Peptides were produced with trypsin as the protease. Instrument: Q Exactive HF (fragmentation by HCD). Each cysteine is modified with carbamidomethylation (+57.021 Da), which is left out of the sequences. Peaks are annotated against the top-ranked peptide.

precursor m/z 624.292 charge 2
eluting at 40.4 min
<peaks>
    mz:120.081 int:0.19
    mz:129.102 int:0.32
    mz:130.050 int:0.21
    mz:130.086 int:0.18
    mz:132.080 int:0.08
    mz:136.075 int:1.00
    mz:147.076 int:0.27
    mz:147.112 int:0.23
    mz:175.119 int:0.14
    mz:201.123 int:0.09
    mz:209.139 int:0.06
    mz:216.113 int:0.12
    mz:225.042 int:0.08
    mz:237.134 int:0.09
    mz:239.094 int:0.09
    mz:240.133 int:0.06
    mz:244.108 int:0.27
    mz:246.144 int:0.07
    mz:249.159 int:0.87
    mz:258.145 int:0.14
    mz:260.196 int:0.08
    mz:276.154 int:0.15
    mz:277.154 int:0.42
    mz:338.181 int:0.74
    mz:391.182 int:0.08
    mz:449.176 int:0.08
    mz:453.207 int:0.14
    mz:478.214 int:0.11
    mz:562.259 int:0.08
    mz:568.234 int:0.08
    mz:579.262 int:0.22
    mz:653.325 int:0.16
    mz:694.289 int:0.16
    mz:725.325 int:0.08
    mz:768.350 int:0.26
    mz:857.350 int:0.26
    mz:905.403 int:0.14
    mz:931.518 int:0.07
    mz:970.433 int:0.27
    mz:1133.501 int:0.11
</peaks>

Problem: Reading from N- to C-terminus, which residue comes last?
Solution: R = arginine.

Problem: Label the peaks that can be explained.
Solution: 175.119 (y1), 338.181 (y2), 453.207 (y3), 653.325 (y5), 768.350 (y6), 905.403 (y7), 244.108 (b2), 216.113 (a2), 136.075 (imm. Y)

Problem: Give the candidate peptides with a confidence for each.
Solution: GWVHN(deam)SIDYR - 0.98
Probably co-isolated: IYLYDTSDEK, charge 2, m/z 623.80; its peaks: 147.112 (y1), 276.154 (y2), 277.154 (b2), 391.182 (y3), 478.214 (y4), 579.262 (y5), 694.289 (y6), 857.350 (y7), 970.433 (y8), 1133.501 (y9)